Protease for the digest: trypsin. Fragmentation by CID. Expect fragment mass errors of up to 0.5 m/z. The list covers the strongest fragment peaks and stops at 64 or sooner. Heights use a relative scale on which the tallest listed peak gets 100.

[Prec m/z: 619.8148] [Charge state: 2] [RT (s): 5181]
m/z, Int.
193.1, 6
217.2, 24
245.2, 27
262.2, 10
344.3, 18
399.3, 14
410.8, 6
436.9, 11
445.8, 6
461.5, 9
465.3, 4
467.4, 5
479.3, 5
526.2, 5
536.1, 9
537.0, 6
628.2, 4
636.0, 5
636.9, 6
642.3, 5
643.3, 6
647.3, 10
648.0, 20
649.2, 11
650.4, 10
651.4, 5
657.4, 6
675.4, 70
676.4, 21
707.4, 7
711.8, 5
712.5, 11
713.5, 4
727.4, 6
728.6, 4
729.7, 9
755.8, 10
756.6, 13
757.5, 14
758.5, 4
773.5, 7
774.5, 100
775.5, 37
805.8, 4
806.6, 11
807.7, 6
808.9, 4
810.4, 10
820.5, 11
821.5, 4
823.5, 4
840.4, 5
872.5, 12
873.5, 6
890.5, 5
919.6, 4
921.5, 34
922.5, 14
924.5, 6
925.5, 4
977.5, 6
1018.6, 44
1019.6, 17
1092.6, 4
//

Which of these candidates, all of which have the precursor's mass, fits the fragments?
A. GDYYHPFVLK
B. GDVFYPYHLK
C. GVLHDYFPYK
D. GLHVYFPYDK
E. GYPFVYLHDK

Option E. How many b and y ions match? 2 for A, 4 for B, 2 for C, 3 for D and 12 for E.

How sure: almost certain, 99%
Peak identities:
- y2, 262.2
- y3, 399.3
- y5, 675.4
- y6, 774.5
- y7, 921.5
- y7++, 461.5
- y8, 1018.6
- b4, 465.3
- b6, 727.4
- b7, 840.4
- b8, 977.5
- b9, 1092.6
- y2-NH3, 245.2
- y5-H2O, 657.4
- y6-NH3, 757.5
- a2, 193.1
- y5 isotope, 676.4
- y6-NH3 isotope, 758.5
- y6 isotope, 775.5
- y7 isotope, 922.5
- y8 isotope, 1019.6